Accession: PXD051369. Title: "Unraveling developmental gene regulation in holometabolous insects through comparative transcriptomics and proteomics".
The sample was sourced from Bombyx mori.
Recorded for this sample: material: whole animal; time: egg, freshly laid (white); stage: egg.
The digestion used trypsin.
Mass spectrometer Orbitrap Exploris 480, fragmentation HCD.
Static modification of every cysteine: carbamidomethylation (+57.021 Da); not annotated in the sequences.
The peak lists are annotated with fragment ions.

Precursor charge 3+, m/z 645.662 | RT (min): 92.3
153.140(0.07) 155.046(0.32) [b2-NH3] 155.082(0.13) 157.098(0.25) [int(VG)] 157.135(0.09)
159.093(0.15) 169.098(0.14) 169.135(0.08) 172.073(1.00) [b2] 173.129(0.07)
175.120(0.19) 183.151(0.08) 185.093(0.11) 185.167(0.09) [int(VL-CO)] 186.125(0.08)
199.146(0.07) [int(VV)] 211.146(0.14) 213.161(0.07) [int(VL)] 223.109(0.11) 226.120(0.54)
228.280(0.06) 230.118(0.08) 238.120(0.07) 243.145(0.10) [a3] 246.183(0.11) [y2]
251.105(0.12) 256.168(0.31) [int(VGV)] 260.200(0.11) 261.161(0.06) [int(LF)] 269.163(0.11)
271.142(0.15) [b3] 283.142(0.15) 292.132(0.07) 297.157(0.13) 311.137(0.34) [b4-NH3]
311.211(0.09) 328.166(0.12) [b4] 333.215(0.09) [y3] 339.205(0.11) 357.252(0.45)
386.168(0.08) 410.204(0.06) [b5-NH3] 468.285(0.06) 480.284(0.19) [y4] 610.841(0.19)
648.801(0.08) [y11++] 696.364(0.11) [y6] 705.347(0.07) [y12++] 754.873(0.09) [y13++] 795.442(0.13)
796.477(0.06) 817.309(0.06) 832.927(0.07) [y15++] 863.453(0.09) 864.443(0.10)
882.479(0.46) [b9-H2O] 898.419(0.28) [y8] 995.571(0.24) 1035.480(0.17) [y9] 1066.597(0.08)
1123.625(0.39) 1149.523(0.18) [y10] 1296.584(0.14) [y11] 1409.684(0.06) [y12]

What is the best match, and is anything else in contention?
GNVGVVLFNHSDTDFSVK [very high]

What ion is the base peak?
That peak, m/z 172.073, is b2: the first 2 residues (GN), charge 1+.

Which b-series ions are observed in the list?
b2, b3 and b4.

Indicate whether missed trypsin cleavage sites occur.
There are none.

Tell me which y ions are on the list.
y2, y3, y4, y6, y8, y9, y10, y11, y12, y13 and y15.